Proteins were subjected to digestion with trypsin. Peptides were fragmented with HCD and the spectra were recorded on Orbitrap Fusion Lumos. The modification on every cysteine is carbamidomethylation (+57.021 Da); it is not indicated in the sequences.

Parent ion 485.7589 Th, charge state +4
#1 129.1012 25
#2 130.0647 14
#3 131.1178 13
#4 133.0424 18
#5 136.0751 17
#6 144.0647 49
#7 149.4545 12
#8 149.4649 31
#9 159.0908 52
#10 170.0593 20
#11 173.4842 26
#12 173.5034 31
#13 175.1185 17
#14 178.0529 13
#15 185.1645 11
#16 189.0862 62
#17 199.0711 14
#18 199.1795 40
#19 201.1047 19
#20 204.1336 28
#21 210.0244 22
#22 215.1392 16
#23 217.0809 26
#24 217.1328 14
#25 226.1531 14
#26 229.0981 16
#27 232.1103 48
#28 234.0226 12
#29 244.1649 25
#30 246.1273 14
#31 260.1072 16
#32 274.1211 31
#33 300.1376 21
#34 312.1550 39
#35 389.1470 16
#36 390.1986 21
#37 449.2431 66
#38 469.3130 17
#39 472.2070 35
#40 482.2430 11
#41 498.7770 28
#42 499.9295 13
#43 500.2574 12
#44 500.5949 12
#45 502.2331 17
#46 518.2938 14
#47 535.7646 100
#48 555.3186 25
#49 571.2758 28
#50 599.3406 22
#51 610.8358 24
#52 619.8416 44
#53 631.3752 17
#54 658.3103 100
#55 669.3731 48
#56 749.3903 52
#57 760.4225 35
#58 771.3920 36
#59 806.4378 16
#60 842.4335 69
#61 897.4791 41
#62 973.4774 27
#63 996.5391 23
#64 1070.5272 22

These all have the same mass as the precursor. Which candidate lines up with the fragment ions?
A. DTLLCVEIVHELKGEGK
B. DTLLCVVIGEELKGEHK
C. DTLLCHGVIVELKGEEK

It's A: DTLLCVEIVHELKGEGK.

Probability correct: 99%
Annotation:
* 129.10 = y(1)-H2O
* 133.04 = Imm-C(cam)
* 189.09 = a(2)
* 199.07 = b(2)-H2O
* 204.13 = y(2)
* 217.08 = b(2)
* 312.16 = b(3)-H2O
* 389.15 = int. CVE
* 390.20 = y(4)
* 449.24 = y(8)++
* 498.78 = y(9)++
* 499.93 = y(13)+++
* 502.23 = int. LCVE
* 518.29 = y(5)
* 555.32 = y(10)++
* 610.84 = y(11)-H2O++
* 619.84 = y(11)++
* 631.38 = y(6)
* 669.37 = y(12)++
* 749.39 = y(13)++
* 760.42 = y(7)
* 897.48 = y(8)
* 996.54 = y(9)
Probable co-eluting peptide: WSLPMALSVCHR, 3+, precursor 486.24. Ions: y(1) 175.12, b(2) 274.12, y(3) 472.21, y(4) 571.28, y(5) 658.31, y(6) 771.39, y(7) 842.43, y(8) 973.48, y(9) 1070.53